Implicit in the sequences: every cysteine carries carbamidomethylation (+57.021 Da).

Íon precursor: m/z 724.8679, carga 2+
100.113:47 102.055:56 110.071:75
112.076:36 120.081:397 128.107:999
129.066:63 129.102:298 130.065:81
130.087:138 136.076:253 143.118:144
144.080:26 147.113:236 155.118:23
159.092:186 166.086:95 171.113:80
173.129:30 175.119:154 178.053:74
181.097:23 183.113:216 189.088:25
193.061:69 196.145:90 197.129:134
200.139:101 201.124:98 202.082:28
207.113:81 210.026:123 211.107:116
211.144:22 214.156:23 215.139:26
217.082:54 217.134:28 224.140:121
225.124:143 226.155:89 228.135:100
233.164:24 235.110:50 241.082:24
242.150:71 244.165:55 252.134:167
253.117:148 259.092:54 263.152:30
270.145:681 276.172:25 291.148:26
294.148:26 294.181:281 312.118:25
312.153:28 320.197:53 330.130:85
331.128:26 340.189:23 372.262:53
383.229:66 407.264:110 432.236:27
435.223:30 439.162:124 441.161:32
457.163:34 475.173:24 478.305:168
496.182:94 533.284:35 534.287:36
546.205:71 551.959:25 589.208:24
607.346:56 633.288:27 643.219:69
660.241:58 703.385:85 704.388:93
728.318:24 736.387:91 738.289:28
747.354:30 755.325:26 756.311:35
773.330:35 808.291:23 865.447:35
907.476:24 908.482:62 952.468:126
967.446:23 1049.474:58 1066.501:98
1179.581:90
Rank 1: (ac)-INLNSEEEALFK
How sure: 99%
Not ruled out: -
Modifications: acetylation on the N-terminus; Molecular formula: C64H101N15O23; Share of listed intensity explained: 52%; Backbone bonds with an ion: 9 of 11; Protein: L-lactate dehydrogenase C chain (LDHC, P07864); Measured neutral mass: 1447.721 Da; Residues whose order the peaks leave open: I1-N2, S5-E6
Peak labels: immonium E (102.055), immonium F (120.081), a1 (128.107), y1-H2O (129.102), y1-NH3 (130.087), y1 (147.113), SE-CO internal (189.088), NL-CO internal (200.139), NS internal (202.082), SE internal (217.082), NL internal (228.135), EE-H2O internal (241.082), a2 (242.150), b2-H2O (252.134), b2-NH3 (253.117), EE internal (259.092), b2 (270.145), y2-H2O (276.172), y2 (294.181), EEA-H2O internal (312.118), EEA internal (330.130), b3 (383.229), y3 (407.264), y4 (478.305), y5 (607.346), y6 (736.387), y8 (952.468), y9-NH3 (1049.474), y9 (1066.501), y10 (1179.581)

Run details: The sample derives from Homo sapiens. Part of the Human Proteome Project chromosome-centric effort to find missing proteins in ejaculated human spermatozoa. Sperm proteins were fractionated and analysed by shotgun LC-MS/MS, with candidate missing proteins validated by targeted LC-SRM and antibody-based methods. Digestion: trypsin. The experiment used HCD for fragmentation.